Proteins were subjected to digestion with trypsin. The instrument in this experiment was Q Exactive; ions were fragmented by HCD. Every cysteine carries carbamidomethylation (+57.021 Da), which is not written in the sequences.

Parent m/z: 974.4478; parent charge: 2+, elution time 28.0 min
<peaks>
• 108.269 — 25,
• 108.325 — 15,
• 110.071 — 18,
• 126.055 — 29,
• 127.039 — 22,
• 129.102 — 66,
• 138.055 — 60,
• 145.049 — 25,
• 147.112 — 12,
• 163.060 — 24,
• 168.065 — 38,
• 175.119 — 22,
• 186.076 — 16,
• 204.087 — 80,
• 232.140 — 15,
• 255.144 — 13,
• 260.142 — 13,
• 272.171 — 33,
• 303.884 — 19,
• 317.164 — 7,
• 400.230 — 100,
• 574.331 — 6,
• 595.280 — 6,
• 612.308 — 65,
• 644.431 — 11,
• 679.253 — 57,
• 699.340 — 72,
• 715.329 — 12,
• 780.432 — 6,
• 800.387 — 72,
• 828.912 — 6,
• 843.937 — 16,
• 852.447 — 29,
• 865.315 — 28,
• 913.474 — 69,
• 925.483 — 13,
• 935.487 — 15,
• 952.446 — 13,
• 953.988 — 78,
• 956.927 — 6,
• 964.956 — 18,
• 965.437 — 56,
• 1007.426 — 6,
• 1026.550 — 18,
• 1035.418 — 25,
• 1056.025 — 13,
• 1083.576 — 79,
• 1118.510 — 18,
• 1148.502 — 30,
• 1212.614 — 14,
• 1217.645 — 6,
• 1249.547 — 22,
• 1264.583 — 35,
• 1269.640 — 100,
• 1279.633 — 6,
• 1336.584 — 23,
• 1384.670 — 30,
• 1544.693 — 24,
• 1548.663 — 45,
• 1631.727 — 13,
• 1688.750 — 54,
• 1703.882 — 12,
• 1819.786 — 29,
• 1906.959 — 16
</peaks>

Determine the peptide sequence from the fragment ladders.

A precursor at m/z 974.4478 with charge 2+ means a neutral mass of 1946.881 Da.

Starting from water plus a proton (19.018), the y series reads from the C-terminus:
y1 175.119: +156.101 = R
y2 272.171: +97.052 = P
y3 400.230: +128.059 = Q
y5 612.308: +212.078 = a gap that may be D + P (this step gives no order)
y6 699.340: +87.032 = S
y7 800.387: +101.047 = T
y8 913.474: +113.087 = L/I
y9 1026.550: +113.076 = L/I
y10 1083.576: +57.026 = G
y11 1212.614: +129.038 = E
y12 1269.640: +57.026 = G
y13 1384.670: +115.030 = D
y14 1544.693: +160.023 = C(+57.02)
y15 1631.727: +87.034 = S
y16 1688.750: +57.023 = G
y17 1819.786: +131.036 = M
What remains between the final y ion and the whole peptide (MH+)? 128.10 = K

b series read N-terminus first; origin at a proton (1.007):
b2 260.142: +259.135 = a gap that may be K + M (this step gives no order)
b3 317.164: +57.022 = G
b? 679.253: +362.089 = a gap that this step does not resolve
b? 865.315: +186.062 = a gap that may be W, or A + D, or E + G (this step gives no order)
b? 1035.418: +170.103 = a gap that may be A + V, or G + L/I (this step gives no order)
b? 1148.502: +113.084 = L/I
b? 1249.547: +101.045 = T
b? 1336.584: +87.037 = S
b? 1548.663: +212.079 = a gap that may be D + P (this step gives no order)
(MH+ - H2O) less the final b ion: 381.21 = a gap that this step does not resolve

These steps get as far as KMGSCDGEGLLTS[212.079]QPR, leaving the gaps open. Leu and Ile weigh the same, so both are written L.

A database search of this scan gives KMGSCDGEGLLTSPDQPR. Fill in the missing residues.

- PD: calculated 212.080, observed 212.079
Total: 1946.883 Da calculated, 1946.881 Da from the precursor.

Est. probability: 99%
Marked peaks:
- 1269.640: y12
- 400.230: y3
- 1083.576: y10
- 800.387: y7
- 699.340: y6
- 913.474: y8
- 612.308: y5
- 679.253: b6
- 965.437: precursor-H2O++
- 1688.750: y16
- 1548.663: b15
- 272.171: y2
- 1384.670: y13
- 1148.502: b11
- 1819.786: y17
- 865.315: b8
- 1035.418: b10
- 1544.693: y14
- 1336.584: b13
- 1249.547: b12
- 175.119: y1
- 1026.550: y9
- 1212.614: y11
- 260.142: b2
- 255.144: y2-NH3
- 1631.727: y15
- 317.164: b3
- 1007.426: a10
- 595.280: y5-NH3